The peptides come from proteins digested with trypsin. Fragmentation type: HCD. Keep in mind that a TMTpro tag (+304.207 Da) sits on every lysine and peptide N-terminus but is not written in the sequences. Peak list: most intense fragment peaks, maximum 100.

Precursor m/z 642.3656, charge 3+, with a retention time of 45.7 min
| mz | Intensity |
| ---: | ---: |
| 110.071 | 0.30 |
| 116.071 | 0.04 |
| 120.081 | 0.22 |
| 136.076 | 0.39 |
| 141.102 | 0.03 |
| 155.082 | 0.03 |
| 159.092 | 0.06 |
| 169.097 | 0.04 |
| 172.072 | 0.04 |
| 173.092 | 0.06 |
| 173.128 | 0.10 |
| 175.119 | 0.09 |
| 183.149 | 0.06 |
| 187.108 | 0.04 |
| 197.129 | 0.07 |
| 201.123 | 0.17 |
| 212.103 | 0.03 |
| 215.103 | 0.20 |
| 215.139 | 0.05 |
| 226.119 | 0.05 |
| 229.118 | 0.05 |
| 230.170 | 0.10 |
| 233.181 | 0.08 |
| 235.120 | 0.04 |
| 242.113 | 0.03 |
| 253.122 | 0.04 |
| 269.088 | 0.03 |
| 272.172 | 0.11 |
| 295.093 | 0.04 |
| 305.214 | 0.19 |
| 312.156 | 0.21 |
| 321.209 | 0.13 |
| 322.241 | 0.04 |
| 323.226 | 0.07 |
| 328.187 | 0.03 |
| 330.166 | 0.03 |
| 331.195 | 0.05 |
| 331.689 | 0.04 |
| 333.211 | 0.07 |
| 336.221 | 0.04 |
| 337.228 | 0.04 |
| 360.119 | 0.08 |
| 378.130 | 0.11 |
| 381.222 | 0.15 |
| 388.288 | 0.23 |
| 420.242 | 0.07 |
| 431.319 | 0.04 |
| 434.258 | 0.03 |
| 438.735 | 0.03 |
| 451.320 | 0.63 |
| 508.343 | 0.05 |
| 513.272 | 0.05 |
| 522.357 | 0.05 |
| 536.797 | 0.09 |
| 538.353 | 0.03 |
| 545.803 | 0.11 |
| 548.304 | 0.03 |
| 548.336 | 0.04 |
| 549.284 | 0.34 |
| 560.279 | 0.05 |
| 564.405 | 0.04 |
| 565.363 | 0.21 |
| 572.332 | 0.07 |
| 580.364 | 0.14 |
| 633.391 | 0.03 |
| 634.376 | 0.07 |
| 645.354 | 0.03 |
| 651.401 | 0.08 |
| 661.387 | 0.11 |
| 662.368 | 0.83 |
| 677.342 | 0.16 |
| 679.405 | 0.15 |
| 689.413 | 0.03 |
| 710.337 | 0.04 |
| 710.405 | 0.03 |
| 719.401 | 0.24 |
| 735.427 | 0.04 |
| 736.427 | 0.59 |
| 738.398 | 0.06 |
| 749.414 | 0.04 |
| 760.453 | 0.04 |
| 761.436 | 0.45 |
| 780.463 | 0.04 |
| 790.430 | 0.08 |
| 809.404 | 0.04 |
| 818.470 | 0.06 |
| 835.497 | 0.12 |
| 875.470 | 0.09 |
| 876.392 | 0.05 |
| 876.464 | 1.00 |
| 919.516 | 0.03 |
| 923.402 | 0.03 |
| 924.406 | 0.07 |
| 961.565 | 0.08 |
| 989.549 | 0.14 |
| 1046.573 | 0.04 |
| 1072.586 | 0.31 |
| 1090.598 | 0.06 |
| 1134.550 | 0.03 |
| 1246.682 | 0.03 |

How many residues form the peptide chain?
Its length is 12 residues.

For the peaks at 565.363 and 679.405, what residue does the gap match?
The spacing comes out at 114.042. That corresponds to asparagine (N), residue mass 114.043.

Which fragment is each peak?
451.320 y1 +K, 565.363 y2 +N, 679.405 y3 +N, 736.427 y4 +G, 835.497 y5 +V, 420.242 b1 +D, 549.284 b2 +Q[+0.9840], 662.368 b3 +I, 761.436 b4 +V, 876.464 b5 +D, 989.549 b6 +L, 1090.598 b7 +T, 1246.682 b9 +VG, 548.336 y2-NH3, 331.689 y3-NH3++, 719.401 y4-NH3, 818.470 y5-NH3, 919.516 y6-NH3, 1072.586 b7-H2O, 634.376 a3, 172.072 internal-GN, 173.128 internal-TV-CO, 187.108 internal-VD-CO, 197.129 internal-LT-H2O, 201.123 internal-TV, 215.103 internal-VD, 215.139 internal-LT, 229.118 internal-DL, 312.156 internal-DLT-H2O, 328.187 internal-IVD, 330.166 internal-DLT, 305.214 cleaved tag

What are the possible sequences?
DQ[+0.9840]IVDLTVGNNK
ID confidence: 0.99

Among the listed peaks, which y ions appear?
y1, y2, y3, y4 and y5.

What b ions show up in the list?
b1, b2, b3, b4, b5, b6, b7 and b9.